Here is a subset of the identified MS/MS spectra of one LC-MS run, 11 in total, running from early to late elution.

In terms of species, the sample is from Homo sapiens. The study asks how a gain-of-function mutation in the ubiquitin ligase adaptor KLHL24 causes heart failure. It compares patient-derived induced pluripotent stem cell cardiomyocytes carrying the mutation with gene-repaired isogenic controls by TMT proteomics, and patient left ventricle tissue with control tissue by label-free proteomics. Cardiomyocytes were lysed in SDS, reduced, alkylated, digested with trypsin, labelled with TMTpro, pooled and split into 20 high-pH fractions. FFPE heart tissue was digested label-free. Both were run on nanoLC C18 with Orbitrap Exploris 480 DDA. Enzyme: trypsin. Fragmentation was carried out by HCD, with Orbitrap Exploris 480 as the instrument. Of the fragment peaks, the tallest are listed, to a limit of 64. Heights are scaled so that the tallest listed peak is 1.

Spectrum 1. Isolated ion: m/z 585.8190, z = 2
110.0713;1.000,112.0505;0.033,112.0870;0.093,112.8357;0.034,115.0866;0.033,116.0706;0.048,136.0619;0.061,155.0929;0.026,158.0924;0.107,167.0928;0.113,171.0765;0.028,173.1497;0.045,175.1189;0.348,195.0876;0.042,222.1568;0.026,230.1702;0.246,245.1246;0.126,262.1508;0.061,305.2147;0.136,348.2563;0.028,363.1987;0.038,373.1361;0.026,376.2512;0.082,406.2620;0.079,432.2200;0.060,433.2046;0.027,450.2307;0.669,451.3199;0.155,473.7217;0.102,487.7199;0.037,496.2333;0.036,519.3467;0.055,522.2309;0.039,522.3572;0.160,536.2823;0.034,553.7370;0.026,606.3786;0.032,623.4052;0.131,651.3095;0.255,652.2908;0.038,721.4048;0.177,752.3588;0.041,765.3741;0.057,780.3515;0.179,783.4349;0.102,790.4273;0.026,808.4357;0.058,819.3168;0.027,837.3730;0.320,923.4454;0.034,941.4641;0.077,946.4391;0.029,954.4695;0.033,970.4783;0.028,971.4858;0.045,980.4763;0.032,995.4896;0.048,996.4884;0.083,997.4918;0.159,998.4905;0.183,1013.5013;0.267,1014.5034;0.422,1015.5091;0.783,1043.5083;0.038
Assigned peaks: y4 at 450.2307 | y1 at 175.1189 | b4 at 721.4048 | whole tag at 305.2147 | y2-NH3 at 245.1246 | y1-NH3 at 158.0924 | R-NH3 immonium at 112.0870 | b1 at 406.2620 | y2 at 262.1508 | y4-H2O at 432.2200 | b5 at 808.4357 | y7 at 765.3741 | b2 at 519.3467 | y6 at 652.2908 | y3 at 363.1987 | b3 at 606.3786 | y4-NH3 at 433.2046 | b5-H2O at 790.4273
Interpretation: [+304.2071]-TISDSTSR - firm
Theoretical neutral mass: 1169.6213 Da
Explained intensity: 27%
Backbone bonds with an ion: 7 of 7
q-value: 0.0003
Protein: Zinc finger CCCH domain-containing protein 13 (ZC3H13, Q5T200)
Likely also present: [+304.2071]-AC[+57.0215]DEGHC[+57.0215]TAK[+304.2071] [z=3] - y1 at 451.3199 | y2 at 522.3572 | b2 at 536.2823 | y3 at 623.4052 | b3 at 651.3095 | b4 at 780.3515 | y4 at 783.4349 | b5 at 837.3730

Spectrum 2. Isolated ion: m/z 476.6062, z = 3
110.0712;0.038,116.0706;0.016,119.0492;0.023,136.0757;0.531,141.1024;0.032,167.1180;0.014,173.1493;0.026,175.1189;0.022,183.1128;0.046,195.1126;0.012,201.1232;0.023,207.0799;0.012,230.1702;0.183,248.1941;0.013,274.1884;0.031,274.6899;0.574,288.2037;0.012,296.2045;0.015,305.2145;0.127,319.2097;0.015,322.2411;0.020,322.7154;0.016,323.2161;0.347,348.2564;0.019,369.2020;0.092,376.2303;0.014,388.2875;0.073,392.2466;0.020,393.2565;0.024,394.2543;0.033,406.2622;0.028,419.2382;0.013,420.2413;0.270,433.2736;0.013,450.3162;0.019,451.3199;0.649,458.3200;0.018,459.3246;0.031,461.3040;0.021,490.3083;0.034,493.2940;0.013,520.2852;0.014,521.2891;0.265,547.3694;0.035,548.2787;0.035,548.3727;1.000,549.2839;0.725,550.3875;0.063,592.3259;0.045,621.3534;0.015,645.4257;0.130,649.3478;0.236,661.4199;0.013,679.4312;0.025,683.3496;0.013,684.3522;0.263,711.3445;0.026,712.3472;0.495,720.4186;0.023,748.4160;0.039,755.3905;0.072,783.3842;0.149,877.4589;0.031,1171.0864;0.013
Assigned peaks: y2 at 548.3727 | b2 at 549.2839 | y1 at 451.3199 | y2++ at 274.6899 | Y immonium at 136.0757 | b3 at 712.3472 | y3++ at 323.2161 | b1 at 420.2413 | a2 at 521.2891 | a3 at 684.3522 | b4 at 783.3842 | y3 at 645.4257 | whole tag at 305.2145 | a4 at 755.3905 | a1 at 392.2466 | internal PP-CO at 167.1180 | internal PP at 195.1126
Interpretation: [+304.2071]-DEYAPPK[+304.2071] - good
Theoretical neutral mass: 1426.7953 Da
Explained intensity: 78%
Backbone bonds with an ion: 6 of 6
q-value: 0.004
Protein: Titin (TTN, Q8WZ42)
Likely also present: [+304.2071]-SEAGVEVK[+304.2071] [z=3] - y2 at 550.3875 | b3 at 592.3259 | b4 at 649.3478 | y3 at 679.4312 | b5 at 748.4160 | b6 at 877.4589

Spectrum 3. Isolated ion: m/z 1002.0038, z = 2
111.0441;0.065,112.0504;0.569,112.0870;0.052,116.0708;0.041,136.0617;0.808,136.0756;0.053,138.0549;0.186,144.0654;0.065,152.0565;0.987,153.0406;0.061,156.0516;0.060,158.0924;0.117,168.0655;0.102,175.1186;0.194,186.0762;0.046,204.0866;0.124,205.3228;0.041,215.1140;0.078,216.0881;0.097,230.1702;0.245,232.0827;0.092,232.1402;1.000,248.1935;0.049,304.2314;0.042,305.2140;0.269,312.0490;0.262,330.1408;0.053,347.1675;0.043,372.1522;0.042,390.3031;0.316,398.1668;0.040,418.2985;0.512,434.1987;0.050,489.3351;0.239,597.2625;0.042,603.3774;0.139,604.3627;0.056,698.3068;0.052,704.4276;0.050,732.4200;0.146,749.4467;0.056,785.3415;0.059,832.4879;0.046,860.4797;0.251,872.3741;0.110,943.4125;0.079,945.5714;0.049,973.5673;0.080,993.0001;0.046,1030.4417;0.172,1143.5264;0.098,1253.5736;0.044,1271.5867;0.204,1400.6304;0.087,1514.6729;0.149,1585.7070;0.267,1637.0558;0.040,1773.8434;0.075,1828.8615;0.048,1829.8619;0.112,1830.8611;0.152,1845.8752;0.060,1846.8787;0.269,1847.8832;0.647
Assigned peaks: y2 at 232.1402 | b1 at 418.2985 | a1 at 390.3031 | whole tag at 305.2140 | y15 at 1585.7070 | b5 at 860.4797 | b2 at 489.3351 | y12 at 1271.5867 | y1 at 175.1186 | y10 at 1030.4417 | y14 at 1514.6729 | b4 at 732.4200 | b3 at 603.3774 | y1-NH3 at 158.0924 | y8 at 872.3741 | y11 at 1143.5264 | y13 at 1400.6304 | b6 at 973.5673 | y9 at 943.4125 | y2-NH3 at 215.1140 | y7 at 785.3415 | y3-NH3 at 330.1408 | Y immonium at 136.0756 | R-NH3 immonium at 112.0870 | y6 at 698.3068 | a4 at 704.4276 | y4 at 434.1987 | a6 at 945.5714 | a5 at 832.4879 | precursor-H2O++ at 993.0001 | y12-H2O at 1253.5736 | y3 at 347.1675 | y5 at 597.2625 | internal NEQ at 372.1522
Interpretation: [+304.2071]-IANEQISASSTYSDGR - firm
Theoretical neutral mass: 2001.9928 Da
Explained intensity: 49%
Backbone bonds with an ion: 15 of 15
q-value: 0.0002
Protein: Neuropilin-2 (NRP2, O60462)

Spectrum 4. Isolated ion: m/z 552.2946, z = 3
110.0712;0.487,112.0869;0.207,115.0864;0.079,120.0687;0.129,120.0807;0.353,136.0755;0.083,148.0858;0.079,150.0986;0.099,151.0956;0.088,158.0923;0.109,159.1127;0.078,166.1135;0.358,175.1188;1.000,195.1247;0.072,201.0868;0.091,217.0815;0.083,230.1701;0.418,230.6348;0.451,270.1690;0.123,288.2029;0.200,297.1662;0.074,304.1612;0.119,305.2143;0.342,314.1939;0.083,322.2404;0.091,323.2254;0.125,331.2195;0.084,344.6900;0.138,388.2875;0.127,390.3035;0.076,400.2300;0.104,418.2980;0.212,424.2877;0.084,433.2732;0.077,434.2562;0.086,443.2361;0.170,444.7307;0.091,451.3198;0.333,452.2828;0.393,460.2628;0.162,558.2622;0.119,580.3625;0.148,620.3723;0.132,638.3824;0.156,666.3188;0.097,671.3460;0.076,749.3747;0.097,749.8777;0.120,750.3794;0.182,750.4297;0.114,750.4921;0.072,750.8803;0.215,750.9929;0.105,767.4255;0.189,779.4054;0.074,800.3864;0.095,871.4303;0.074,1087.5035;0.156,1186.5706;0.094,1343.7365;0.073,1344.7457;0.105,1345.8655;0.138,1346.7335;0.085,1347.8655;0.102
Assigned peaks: y1 at 175.1188 | y3++ at 230.6348 | b1 at 452.2828 | y2++ at 166.1135 | F immonium at 120.0807 | whole tag at 305.2143 | R-NH3 immonium at 112.0869 | b4 at 767.4255 | y3-NH3 at 443.2361 | y3 at 460.2628 | b3 at 638.3824 | y9-NH3 at 1087.5035 | y5++ at 344.6900 | b3-H2O at 620.3723 | y4-NH3 at 558.2622 | y1-NH3 at 158.0923 | y6-NH3 at 800.3864 | y10-NH3 at 1186.5706 | internal EA at 201.0868 | y7++ at 444.7307 | a1 at 424.2877 | y2 at 331.2195 | internal SE at 217.0815 | y2-NH3 at 314.1939 | y5-NH3 at 671.3460 | y7-NH3 at 871.4303
Interpretation: [+304.2071]-FVSEAELDERR - firm
Theoretical neutral mass: 1653.8647 Da
Explained intensity: 51%
Backbone bonds with an ion: 7 of 10
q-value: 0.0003
Protein: PSME3-interacting protein (PSME3IP1, Q9GZU8)

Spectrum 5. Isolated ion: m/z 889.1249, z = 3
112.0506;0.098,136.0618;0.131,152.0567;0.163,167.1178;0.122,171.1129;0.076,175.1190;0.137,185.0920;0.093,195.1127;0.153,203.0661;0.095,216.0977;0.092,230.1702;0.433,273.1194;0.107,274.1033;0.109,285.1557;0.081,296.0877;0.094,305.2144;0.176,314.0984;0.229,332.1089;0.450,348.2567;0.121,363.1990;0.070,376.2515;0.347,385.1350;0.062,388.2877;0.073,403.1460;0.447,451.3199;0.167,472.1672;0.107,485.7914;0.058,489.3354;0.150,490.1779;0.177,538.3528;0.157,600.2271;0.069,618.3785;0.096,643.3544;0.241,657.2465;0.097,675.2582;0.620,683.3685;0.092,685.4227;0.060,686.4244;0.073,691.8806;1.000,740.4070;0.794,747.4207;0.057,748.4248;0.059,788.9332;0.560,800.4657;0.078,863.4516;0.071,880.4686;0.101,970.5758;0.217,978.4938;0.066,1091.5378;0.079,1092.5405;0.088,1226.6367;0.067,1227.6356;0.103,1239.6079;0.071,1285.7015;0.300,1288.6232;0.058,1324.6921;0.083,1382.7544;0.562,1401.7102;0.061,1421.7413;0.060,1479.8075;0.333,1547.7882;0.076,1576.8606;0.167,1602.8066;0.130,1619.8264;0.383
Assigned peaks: y9++ at 691.8806 | y10++ at 740.4070 | b7 at 675.2582 | y9 at 1382.7544 | y11++ at 788.9332 | b3 at 332.1089 | b4 at 403.1460 | y10 at 1479.8075 | y8 at 1285.7015 | y8++ at 643.3544 | b3-H2O at 314.0984 | y5 at 970.5758 | b5 at 490.1779 | whole tag at 305.2144 | y11 at 1576.8606 | internal PP at 195.1127 | y1 at 175.1190 | internal PP-CO at 167.1178 | internal SDA at 274.1033 | b5-H2O at 472.1672 | internal SQG at 273.1194 | b7-H2O at 657.2465 | internal SD at 203.0661 | internal PS at 185.0920 | y9-NH3++ at 683.3685 | internal SQ at 216.0977 | internal QGV at 285.1557 | b6-H2O at 600.2271 | b4-H2O at 385.1350 | y5++ at 485.7914
Interpretation: [+42.0106]-SSDASQGVITTPPPPSMPHK[+304.2071]ER - good
Theoretical neutral mass: 2664.3502 Da
Explained intensity: 66%
Backbone bonds with an ion: 10 of 21
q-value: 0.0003
Protein: Gamma-adducin (ADD3, Q9UEY8)

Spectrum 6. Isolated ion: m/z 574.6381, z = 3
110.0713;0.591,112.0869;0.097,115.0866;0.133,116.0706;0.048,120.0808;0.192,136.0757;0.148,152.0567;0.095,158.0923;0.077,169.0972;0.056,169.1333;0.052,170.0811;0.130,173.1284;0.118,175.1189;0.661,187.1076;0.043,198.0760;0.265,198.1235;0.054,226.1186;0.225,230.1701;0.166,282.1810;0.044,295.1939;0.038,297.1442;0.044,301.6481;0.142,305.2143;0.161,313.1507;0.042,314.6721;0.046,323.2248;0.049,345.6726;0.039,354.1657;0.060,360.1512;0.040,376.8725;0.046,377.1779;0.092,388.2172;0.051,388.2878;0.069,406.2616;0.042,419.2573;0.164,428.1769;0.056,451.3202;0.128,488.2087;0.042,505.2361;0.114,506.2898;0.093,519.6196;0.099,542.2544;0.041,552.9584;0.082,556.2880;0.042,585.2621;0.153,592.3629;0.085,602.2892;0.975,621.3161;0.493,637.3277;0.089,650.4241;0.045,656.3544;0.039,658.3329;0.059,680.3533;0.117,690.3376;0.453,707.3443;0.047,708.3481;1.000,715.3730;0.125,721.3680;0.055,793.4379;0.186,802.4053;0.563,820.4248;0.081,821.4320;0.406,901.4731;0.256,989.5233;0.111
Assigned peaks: b4 at 708.3481 | y5 at 602.2892 | y1 at 175.1189 | y7 at 802.4053 | b3 at 621.3161 | b4-H2O at 690.3376 | b5 at 821.4320 | y8 at 901.4731 | internal PQ at 226.1186 | a5 at 793.4379 | b1 at 419.2573 | whole tag at 305.2143 | y5-NH3 at 585.2621 | y5++ at 301.6481 | y6 at 715.3730 | a4 at 680.3533 | y4 at 505.2361 | b7-H2O at 989.5233 | R-NH3 immonium at 112.0869 | b2 at 506.2898 | y3 at 377.1779 | y1-NH3 at 158.0923 | internal PQSD at 428.1769 | internal VS-H2O at 169.0972 | internal PQ-CO at 198.1235 | internal VS at 187.1076 | y4-NH3 at 488.2087 | internal PQS at 313.1507 | y3-NH3 at 360.1512
Interpretation: [+304.2071]-NSDSIVSLPQSDR - firm
Theoretical neutral mass: 1720.8916 Da
Explained intensity: 68%
Backbone bonds with an ion: 11 of 12
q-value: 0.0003
Protein: CLIP-associating protein 1 (CLASP1, Q7Z460)

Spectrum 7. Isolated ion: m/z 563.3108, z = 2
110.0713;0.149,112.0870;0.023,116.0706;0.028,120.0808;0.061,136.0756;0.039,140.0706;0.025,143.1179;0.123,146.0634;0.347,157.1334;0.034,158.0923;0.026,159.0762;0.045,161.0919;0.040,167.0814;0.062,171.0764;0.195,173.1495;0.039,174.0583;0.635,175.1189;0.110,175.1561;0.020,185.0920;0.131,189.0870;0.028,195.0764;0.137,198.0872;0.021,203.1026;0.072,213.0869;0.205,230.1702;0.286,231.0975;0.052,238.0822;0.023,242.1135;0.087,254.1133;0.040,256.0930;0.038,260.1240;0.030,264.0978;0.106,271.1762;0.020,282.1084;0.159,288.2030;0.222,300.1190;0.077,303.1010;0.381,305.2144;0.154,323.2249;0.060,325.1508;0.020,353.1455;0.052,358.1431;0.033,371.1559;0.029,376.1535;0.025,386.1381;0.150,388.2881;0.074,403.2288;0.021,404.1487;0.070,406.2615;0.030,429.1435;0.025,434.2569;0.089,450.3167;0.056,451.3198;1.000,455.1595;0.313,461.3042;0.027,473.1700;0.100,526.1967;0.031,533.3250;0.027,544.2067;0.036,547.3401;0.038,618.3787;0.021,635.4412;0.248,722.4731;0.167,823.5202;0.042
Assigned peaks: y1 at 451.3198 | b1 at 174.0583 | b2 at 303.1010 | a1 at 146.0634 | y3 at 635.4412 | internal ET-H2O at 213.0869 | internal TS-H2O at 171.0764 | y4 at 722.4731 | whole tag at 305.2144 | b3-H2O at 386.1381 | b4-H2O at 473.1700 | internal TSA-H2O at 242.1135 | internal ET-CO at 203.1026 | b3 at 404.1487 | internal ET at 231.0975 | internal SA at 159.0762 | y5 at 823.5202 | internal TS-CO at 161.0919 | b5-H2O at 544.2067 | internal TSA at 260.1240 | internal TS at 189.0870 | a3 at 376.1535
Interpretation: [+42.0106]-METSALK[+304.2071] - firm
Theoretical neutral mass: 1124.6072 Da
Explained intensity: 58%
Backbone bonds with an ion: 5 of 6
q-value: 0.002
Protein: Replication factor C subunit 5 (RFC5, P40937)

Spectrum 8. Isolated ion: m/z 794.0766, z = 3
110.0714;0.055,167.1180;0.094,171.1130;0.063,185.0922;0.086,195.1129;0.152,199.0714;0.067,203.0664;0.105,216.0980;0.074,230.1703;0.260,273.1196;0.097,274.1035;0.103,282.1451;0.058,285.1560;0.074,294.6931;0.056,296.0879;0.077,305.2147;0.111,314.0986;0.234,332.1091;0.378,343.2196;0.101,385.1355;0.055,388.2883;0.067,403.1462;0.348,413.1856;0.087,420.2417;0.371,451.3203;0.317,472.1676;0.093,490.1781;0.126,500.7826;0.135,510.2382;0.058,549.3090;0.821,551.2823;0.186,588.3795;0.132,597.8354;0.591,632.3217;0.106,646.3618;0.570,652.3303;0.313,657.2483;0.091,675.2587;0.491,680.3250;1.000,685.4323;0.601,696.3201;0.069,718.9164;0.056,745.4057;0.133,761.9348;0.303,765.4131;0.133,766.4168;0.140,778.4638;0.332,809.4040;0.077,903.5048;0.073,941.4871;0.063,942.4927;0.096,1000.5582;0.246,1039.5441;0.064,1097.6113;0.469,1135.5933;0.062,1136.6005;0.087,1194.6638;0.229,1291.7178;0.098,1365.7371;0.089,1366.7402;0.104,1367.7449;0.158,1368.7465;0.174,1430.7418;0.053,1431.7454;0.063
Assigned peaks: y7++ at 549.3090 | y3 at 685.4323 | y8++ at 597.8354 | y9++ at 646.3618 | b7 at 675.2587 | y7 at 1097.6113 | b3 at 332.1091 | b4 at 403.1462 | y1 at 451.3203 | y6 at 1000.5582 | b3-H2O at 314.0986 | y8 at 1194.6638 | internal PP at 195.1129 | y6++ at 500.7826 | y2 at 588.3795 | b5 at 490.1781 | whole tag at 305.2147 | internal SD at 203.0664 | internal SDA at 274.1035 | y3++ at 343.2196 | y9 at 1291.7178 | internal SQG at 273.1196 | internal PP-CO at 167.1180 | b5-H2O at 472.1676 | b7-H2O at 657.2483 | internal PPSM at 413.1856 | internal PS at 185.0922 | internal QGV at 285.1560 | internal SQ at 216.0980 | y5 at 903.5048 | b2-H2O at 199.0714 | internal PPPSM at 510.2382 | internal PPS at 282.1451 | y2++ at 294.6931 | b4-H2O at 385.1355 | H immonium at 110.0714
Interpretation: [+42.0106]-SSDASQGVITTPPPPSMPHK[+304.2071] - firm
Theoretical neutral mass: 2379.2065 Da
Explained intensity: 61%
Backbone bonds with an ion: 12 of 19
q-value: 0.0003
Protein: Gamma-adducin (ADD3, Q9UEY8)

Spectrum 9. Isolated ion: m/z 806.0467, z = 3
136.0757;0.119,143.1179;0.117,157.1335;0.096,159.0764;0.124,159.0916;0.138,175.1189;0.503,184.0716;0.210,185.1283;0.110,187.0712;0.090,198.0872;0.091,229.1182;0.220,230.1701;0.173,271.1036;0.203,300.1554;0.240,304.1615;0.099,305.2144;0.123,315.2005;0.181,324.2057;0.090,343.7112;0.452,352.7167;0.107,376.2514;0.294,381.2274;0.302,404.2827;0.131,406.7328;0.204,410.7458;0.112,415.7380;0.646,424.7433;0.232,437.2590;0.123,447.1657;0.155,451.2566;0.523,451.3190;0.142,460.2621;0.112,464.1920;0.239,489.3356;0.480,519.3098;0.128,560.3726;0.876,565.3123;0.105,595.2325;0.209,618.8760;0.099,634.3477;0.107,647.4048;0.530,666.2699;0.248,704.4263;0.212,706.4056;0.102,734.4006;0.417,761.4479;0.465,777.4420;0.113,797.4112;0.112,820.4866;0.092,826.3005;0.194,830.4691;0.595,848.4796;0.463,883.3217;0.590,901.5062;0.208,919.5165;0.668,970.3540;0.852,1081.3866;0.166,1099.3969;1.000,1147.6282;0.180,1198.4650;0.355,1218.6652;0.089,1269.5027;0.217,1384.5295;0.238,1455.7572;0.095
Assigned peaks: y9 at 1099.3969 | b3 at 560.3726 | y8 at 970.3540 | b8 at 919.5165 | b7-H2O at 830.4691 | y7 at 883.3217 | b4 at 647.4048 | y1 at 175.1189 | b2 at 489.3356 | b6 at 761.4479 | b7 at 848.4796 | y10 at 1198.4650 | b1 at 376.2514 | y5 at 666.2699 | internal ALD at 300.1554 | y3 at 464.1920 | y12 at 1384.5295 | internal LD at 229.1182 | y11 at 1269.5027 | b5 at 704.4263 | y4 at 595.2325 | b8-H2O at 901.5062 | y6 at 826.3005 | b10 at 1147.6282 | y9-H2O at 1081.3866 | y3-NH3 at 447.1657 | internal AS at 159.0764 | whole tag at 305.2144 | internal LA at 185.1283 | y2 at 304.1615 | internal LA-CO at 157.1335 | a7 at 820.4866 | internal DA at 187.0712 | b11 at 1218.6652
Interpretation: [+304.2071]-ALASGGSALDAVESGC[+57.0215]AMC[+57.0215]ER - firm
Theoretical neutral mass: 2415.1153 Da
Explained intensity: 66%
Backbone bonds with an ion: 20 of 20
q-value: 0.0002
Protein: N(4)-(beta-N-acetylglucosaminyl)-L-asparaginase (AGA, P20933)

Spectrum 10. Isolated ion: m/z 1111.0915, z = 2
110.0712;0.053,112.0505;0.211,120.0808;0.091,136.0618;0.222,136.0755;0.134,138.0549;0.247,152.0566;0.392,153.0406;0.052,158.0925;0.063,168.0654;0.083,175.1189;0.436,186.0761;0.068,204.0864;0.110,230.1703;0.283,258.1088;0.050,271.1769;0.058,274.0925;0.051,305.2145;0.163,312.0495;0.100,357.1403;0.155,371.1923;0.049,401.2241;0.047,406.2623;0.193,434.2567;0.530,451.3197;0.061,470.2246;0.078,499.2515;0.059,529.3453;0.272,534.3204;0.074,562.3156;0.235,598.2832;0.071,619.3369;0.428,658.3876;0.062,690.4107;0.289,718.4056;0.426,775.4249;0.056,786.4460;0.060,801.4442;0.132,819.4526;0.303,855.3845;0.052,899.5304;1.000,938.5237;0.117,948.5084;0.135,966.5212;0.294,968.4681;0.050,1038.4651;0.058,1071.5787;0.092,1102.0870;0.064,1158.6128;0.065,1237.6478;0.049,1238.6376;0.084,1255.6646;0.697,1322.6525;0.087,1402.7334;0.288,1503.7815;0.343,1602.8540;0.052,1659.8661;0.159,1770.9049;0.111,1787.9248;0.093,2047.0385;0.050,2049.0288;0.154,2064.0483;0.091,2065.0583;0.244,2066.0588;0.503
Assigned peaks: y7 at 899.5304 | y11 at 1255.6646 | b1 at 434.2567 | y1 at 175.1189 | b3 at 619.3369 | b4 at 718.4056 | y13 at 1503.7815 | b5 at 819.4526 | b6 at 966.5212 | a4 at 690.4107 | y12 at 1402.7334 | y4 at 529.3453 | b2 at 562.3156 | a1 at 406.2623 | whole tag at 305.2145 | y15 at 1659.8661 | internal PSGD at 357.1403 | b6-H2O at 948.5084 | b5-H2O at 801.4442 | a6 at 938.5237 | y16-NH3 at 1770.9049 | y16 at 1787.9248 | y9 at 1071.5787 | F immonium at 120.0808 | b10 at 1322.6525 | y11-NH3 at 1238.6376 | internal PSGDI at 470.2246 | a2 at 534.3204 | internal PSGDIQ at 598.2832 | y10 at 1158.6128 | precursor-H2O++ at 1102.0870 | y1-NH3 at 158.0925 | y5 at 658.3876 | y6 at 786.4460 | internal IQEQ at 499.2515 | y2-NH3 at 271.1769 | y14 at 1602.8540 | internal QE at 258.1088 | internal IQE at 371.1923 | y11-H2O at 1237.6478
Interpretation: [+304.2071]-EQGVTFPSGDIQEQLIR - firm
Theoretical neutral mass: 2220.1711 Da
Explained intensity: 70%
Backbone bonds with an ion: 13 of 16
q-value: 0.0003
Protein: Fatty acid synthase (FASN, P49327)

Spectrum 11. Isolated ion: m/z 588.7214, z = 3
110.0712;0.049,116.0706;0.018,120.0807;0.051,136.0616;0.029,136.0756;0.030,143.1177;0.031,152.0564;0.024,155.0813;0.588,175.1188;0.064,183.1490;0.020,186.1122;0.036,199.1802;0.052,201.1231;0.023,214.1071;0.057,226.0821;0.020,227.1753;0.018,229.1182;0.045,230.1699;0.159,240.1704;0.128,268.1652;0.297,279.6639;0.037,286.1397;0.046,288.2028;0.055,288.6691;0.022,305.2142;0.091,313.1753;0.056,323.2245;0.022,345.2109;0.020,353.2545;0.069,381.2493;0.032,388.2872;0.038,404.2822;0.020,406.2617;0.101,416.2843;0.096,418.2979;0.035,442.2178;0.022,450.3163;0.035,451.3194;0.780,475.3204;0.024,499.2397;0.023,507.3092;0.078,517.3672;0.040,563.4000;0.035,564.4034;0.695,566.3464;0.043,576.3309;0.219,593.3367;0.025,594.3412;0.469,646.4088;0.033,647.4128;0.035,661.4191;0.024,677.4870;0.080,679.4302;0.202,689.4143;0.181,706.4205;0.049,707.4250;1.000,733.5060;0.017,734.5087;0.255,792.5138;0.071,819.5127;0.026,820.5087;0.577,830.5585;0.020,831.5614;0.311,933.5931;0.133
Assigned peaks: b4 at 707.4250 | y1 at 451.3194 | y2 at 564.4034 | internal PG at 155.0813 | b5 at 820.5087 | b3 at 594.3412 | y5 at 831.5614 | internal LPG at 268.1652 | y4 at 734.5087 | b3-H2O at 576.3309 | a4 at 679.4302 | b4-H2O at 689.4143 | b6 at 933.5931 | b1 at 406.2617 | y5++ at 416.2843 | whole tag at 305.2142 | y3 at 677.4870 | b2 at 507.3092 | a5 at 792.5138 | internal LI-CO at 199.1802 | a3 at 566.3464 | internal ILPG at 381.2493 | internal SL at 201.1231 | internal LI at 227.1753
Interpretation: [+304.2071]-TTSLILPGIIK[+304.2071] - firm
Theoretical neutral mass: 1763.1418 Da
Explained intensity: 80%
Backbone bonds with an ion: 10 of 10
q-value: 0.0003
Protein: Guanylate cyclase soluble subunit alpha-1 (GUCY1A1, Q02108)